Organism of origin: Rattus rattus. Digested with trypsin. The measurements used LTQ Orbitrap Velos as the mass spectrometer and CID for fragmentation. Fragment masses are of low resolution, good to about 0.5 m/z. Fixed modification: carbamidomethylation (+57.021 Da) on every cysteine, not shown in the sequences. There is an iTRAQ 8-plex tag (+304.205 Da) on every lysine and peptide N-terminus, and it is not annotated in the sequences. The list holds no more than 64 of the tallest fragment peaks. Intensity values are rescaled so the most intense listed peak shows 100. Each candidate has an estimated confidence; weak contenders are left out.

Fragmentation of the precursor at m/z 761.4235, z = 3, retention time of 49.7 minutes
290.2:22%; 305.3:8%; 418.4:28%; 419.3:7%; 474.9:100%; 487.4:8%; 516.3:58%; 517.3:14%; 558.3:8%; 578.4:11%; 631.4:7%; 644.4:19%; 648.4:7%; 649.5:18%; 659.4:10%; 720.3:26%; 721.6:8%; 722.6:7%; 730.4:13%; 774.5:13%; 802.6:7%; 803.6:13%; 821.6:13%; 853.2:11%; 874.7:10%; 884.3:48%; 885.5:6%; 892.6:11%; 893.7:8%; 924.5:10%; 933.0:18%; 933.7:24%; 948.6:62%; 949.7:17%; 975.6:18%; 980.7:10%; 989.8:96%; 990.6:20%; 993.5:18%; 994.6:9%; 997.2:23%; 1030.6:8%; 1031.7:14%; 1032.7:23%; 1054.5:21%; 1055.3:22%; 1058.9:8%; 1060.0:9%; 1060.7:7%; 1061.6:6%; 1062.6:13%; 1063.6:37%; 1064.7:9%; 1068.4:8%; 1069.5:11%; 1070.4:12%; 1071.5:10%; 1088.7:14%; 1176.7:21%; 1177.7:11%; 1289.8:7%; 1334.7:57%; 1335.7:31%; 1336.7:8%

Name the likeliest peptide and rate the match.
LCAATATILDKPEDR
Conf.: very high

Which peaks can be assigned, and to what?
y2+ 290.2, b1+ 418.4, y5++ 474.9, y4+ 516.3, y4+ iso1 517.3, b2+ 578.4, b3-H2O+ 631.4, b3+ 649.5, b4+ 720.3, b5+ 821.6, y13++ 853.2, b11++ 884.3, b6+ 892.6, b6+ iso1 893.7, y14++ or b12++ 933.0, y5+ 948.6, y5+ iso1 949.7, b7+ 993.5, b7+ iso1 994.6, b13++ 997.2, b14++ 1054.5, y6+ 1063.6, y6+ iso1 1064.7, b8-H2O+ 1088.7, y7+ 1176.7, y7+ iso1 1177.7, y8+ 1289.8, b10+ 1334.7, b10+ iso1 1335.7

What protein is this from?
D-dopachrome decarboxylase (Ddt, P80254, Rattus norvegicus), residues 23 to 37.

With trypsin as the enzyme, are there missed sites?
None were missed.